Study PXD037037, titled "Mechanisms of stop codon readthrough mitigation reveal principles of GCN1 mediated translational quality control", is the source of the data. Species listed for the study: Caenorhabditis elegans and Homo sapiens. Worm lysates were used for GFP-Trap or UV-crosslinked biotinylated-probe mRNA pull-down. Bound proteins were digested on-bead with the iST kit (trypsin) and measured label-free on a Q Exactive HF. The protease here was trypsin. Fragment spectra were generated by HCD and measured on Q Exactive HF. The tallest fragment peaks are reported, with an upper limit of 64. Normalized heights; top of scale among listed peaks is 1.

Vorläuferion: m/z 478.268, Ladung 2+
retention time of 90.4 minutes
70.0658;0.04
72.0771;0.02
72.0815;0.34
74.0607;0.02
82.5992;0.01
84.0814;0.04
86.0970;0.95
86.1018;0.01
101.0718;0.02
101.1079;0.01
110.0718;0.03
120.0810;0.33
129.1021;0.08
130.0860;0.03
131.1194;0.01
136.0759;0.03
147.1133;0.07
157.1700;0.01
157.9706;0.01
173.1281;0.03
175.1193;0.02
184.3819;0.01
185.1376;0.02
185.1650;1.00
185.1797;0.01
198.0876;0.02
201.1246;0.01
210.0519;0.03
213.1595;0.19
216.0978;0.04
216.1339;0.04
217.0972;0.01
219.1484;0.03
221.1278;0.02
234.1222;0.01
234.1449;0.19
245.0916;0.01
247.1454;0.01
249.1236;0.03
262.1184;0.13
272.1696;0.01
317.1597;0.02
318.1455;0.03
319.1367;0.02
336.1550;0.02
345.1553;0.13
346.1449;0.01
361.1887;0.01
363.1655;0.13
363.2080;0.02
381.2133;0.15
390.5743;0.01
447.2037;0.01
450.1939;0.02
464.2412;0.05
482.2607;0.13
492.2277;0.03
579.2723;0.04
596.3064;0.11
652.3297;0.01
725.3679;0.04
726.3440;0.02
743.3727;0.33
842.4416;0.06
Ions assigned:
147.1133 y1
234.1449 y2
381.2133 y3
482.2607 y4
596.3064 y5
743.3727 y6
842.4416 y7
213.1595 b2
129.1021 y1-18
130.0860 y1-17
216.1339 y2-18
579.2723 y5-17
725.3679 y6-18
726.3440 y6-17
185.1650 a2
198.0876 internal NT-18
216.0978 internal NT
219.1484 internal VF-28
221.1278 internal TF-28
234.1222 internal FN-28
247.1454 internal VF
249.1236 internal TF
262.1184 internal FN
318.1455 internal TFS-18
336.1550 internal TFS
345.1553 internal FNT-18
361.1887 internal VFN
363.1655 internal FNT
72.0815 imm. V
74.0607 imm. T
84.0814 imm. K-17
86.0970 imm. L/I
101.1079 imm. K
120.0810 imm. F
Top hit: LVFNTFSK
ID confidence: 99%
Formula: C46H70N10O12 | Protein's organism: Caenorhabditis elegans | Observed mass: 954.521 Da | Residues whose order the peaks leave open: none